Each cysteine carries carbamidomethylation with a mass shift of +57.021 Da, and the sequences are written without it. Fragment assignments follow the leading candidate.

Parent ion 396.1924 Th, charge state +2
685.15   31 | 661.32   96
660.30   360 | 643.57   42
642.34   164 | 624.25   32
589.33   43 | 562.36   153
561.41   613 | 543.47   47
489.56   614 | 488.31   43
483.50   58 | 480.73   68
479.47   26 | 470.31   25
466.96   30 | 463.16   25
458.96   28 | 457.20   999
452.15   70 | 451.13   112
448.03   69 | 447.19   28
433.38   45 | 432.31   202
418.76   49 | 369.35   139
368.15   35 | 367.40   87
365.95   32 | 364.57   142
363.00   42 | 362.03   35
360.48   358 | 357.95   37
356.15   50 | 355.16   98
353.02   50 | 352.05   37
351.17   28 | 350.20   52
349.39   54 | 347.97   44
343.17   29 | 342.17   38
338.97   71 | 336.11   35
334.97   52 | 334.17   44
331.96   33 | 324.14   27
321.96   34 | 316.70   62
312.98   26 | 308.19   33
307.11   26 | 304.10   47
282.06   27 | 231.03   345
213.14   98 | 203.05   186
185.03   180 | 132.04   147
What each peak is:
m/z 132.04: y1
m/z 304.10: y3
m/z 432.31: y4
m/z 561.41: y5
m/z 231.03: b2
m/z 488.31: b4
m/z 589.33: b5
m/z 660.30: b6
m/z 185.03: y2-H2O
m/z 213.14: b2-H2O
m/z 342.17: b3-H2O
m/z 642.34: b6-H2O
m/z 203.05: y2 or a2
m/z 433.38: y4 13C
m/z 562.36: y5 13C
m/z 661.32: b6 13C
Putative peptide: DDEKTAL
Assignment confidence: 99%
Chemical formula: C32H54N8O15 | Explained intensity: 40% | Bonds covered: 5 of 6 | Source protein: Uncharacterized protein C458.02c (SPAC458.02c, Q9P3W6) | Residues: 212-218 | Precursor neutral mass: 790.370 Da

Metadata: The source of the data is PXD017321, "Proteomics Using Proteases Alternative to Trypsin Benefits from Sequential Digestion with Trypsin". The sample comes from Schizosaccharomyces pombe OY26. Sample details: strain: oy26; material: whole cell lysate; extract: in-gel digest with AspN. The peptides come from proteins digested with Asp-N. Precursors were fragmented using CID; instrument: LTQ Orbitrap Elite. Expect fragment mass errors of up to 0.5 m/z.